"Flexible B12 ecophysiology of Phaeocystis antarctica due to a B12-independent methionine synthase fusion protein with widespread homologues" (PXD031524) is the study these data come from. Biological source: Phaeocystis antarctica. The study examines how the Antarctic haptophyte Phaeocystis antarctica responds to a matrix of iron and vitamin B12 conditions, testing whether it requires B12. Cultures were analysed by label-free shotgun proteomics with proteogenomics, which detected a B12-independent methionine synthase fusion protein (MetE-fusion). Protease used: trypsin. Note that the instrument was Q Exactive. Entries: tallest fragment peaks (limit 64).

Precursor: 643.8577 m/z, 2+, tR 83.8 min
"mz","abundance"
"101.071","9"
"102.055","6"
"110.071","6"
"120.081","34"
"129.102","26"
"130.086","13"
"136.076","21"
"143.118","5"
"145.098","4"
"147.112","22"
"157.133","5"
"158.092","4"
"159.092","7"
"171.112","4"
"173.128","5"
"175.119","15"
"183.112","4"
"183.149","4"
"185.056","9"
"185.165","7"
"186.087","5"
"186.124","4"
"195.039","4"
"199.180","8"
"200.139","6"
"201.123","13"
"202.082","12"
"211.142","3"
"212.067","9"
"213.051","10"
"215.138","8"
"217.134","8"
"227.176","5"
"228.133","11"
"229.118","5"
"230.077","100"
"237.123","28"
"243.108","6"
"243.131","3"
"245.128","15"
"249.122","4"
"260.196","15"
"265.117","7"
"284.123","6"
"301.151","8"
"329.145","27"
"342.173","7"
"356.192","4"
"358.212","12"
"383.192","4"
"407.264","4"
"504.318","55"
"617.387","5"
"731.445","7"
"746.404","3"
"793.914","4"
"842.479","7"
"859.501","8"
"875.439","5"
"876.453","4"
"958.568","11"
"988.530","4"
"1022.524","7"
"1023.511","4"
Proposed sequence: DNVVQNIPFLK (0.99)
Modified residues: none
Elemental formula: C59H95N15O17
Theoretical neutral mass: 1285.7030 Da
Mass error: -1.7 ppm
Bond coverage: 8 of 10
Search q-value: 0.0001
Protein's organism: Phaeocystis antarctica
Ion assignments:
- y1, 147.112
- y2, 260.196
- y3, 407.264
- y4, 504.318
- y6, 731.445
- y7, 859.501
- y8, 958.568
- b2, 230.077
- b3, 329.145
- y1-H2O, 129.102
- y1-NH3, 130.086
- y7-NH3, 842.479
- b2-H2O, 212.067
- b2-NH3, 213.051
- a2, 202.082
- a3, 301.151
- internal IP-CO, 183.149
- internal VQ-CO, 200.139
- internal IP, 211.142
- internal PF-CO, 217.134
- internal VQ, 228.133
- internal QN, 243.108
- internal PF, 245.128
- internal QNI, 356.192
- internal IPF, 358.212
- Imm-Q, 101.071
- Imm-F, 120.081